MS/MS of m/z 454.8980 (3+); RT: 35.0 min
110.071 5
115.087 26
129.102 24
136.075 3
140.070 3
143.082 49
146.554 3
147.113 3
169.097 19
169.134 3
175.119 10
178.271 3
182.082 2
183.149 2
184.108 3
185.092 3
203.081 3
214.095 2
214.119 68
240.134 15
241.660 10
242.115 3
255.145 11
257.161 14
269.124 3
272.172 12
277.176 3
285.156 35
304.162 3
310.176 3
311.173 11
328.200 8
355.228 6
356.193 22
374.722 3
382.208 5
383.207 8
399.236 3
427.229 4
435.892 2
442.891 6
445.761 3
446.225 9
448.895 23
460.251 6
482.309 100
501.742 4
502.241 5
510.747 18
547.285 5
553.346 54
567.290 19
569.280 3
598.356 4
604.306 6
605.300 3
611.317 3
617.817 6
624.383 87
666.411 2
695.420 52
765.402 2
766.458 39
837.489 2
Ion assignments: 175.119 (y1); 304.162 (y2); 446.225 (y8^2+); 448.895 (precursor-H2O^3+); 460.251 (y4); 501.742 (y9-H2O^2+); 502.241 (y9-NH3^2+); 510.747 (y9^2+); 547.285 (y5); 567.290 (y10^2+); 604.306 (y6); 611.317 (b5-NH3); 617.817 (y11^2+)
Proposed peptide: QTIERMGSGVER
Estimated confidence: strong
Runners-up: none
Mods: none
Cleavages seen: 9 of 11
Protein match: Heterogeneous nuclear ribonucleoprotein M (HNRNPM, P52272)
Protein positions: 506-517
Species: Homo sapiens

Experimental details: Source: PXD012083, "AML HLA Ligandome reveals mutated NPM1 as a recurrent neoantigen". The sample was prepared from Homo sapiens. Sample conditions: clinical group: acute myeloid leukemia; extract: HLA-bound peptides (immunoprecipitation). The samples were not digested with a protease. How were the ions fragmented? By HCD.